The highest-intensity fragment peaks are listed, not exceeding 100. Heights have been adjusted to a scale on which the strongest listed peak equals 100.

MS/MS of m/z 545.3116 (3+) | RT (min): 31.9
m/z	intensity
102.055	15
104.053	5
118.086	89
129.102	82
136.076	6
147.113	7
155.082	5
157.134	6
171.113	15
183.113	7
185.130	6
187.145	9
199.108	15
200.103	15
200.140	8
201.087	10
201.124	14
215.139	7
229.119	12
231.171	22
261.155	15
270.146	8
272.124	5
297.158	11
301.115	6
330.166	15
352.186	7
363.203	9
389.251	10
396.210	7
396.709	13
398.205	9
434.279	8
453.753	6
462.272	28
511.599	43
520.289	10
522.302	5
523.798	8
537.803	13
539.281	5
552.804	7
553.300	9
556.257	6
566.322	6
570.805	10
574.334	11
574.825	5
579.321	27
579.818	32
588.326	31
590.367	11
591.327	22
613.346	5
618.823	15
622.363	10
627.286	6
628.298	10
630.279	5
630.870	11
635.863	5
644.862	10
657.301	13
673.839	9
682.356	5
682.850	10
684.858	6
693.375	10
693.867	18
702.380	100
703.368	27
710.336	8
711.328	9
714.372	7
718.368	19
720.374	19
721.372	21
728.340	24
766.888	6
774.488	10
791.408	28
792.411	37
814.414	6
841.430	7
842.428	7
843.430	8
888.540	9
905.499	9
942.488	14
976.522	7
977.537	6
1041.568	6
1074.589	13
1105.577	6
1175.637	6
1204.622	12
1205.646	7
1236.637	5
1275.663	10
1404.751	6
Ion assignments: 118.086 = y1 +V; 231.171 = y2 +L; 200.140 = b2 +KA; 363.203 = b3 +Y; 462.272 = b4 +V; 590.367 = b5 +K; 774.488 = b7 +LA; 888.540 = b8 +N; 1074.589 = b10 +GE; 537.803 = b10++; 1175.637 = b11 +T; 588.326 = b11++; 644.862 = b12++ +L; 702.380 = b13++ +D; 842.428 = y8-H2O; 183.113 = b2-NH3; 579.321 = b11-H2O++; 579.818 = b11-NH3++; 635.863 = b12-H2O++; 693.375 = b13-H2O++; 693.867 = b13-NH3++; 434.279 = a4; 301.115 = internal-NGE; 330.166 = internal-TLD; 102.055 = imm. E; 136.076 = imm. Y
Peptide call: KAYVKLANGETLDLV (99%)
Mass error: +2.6 ppm | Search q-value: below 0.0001 | From protein: Large ribosomal subunit protein uL23 (rplW, B2UMT8) | Species: Akkermansia muciniphila | Precursor neutral mass: 1632.913 Da
Likely interfering peptide: TPAQMGAALAEAMKNK, charge 3, m/z 544.61; its peaks: 147.113 = y1; 199.108 = b2; 261.155 = y2; 270.146 = b3; 389.251 = y3; 398.205 = b4; 520.289 = y4; 591.327 = y5; 657.301 = b7; 720.374 = y6; 728.340 = b8; 791.408 = y7; 841.430 = b9

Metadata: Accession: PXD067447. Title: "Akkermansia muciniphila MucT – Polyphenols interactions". The sample was taken from Akkermansia muciniphila ATCC BAA-835. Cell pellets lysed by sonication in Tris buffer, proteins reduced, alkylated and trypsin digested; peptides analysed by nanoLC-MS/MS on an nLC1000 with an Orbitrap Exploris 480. Sample details: strain: MucT (ATCC BAA-835); material: cells; medium: basal medium; treatment: vehicle control; time: 21 h. The protease here was trypsin. Measured on Orbitrap Exploris 480 (HCD).